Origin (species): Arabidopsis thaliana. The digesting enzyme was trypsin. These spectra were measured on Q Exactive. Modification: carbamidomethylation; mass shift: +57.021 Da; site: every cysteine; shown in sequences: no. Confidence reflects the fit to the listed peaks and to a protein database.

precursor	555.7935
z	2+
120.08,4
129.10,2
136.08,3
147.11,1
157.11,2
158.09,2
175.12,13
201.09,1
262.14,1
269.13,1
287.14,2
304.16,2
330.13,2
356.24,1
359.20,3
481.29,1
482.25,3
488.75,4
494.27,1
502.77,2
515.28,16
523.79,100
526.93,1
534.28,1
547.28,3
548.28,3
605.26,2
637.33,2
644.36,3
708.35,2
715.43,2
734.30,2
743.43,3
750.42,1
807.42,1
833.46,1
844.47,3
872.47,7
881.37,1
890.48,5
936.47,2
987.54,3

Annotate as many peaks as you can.
y_1 at 175.12; y_2 at 304.16; y_5 at 637.33; y_6 at 750.42; b_6 at 708.35; b_7 at 807.42; b_8 at 936.47; y_1-H2O at 157.11; y_1-NH3 at 158.09; y_2-NH3 at 287.14; y_4-H2O at 548.28; y_7-CH4SO at 833.46; y_8-CH4SO at 890.48; b_5-CH4SO at 481.29; b_6-CH4SO at 644.36; b_7-CH4SO at 743.43; b_8-CH4SO at 872.47; p-CH4SO++ at 523.79; p-NH3++ at 547.28; imm(Y) at 136.08

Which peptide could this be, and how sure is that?
RGM(ox)LAYVER, 0.99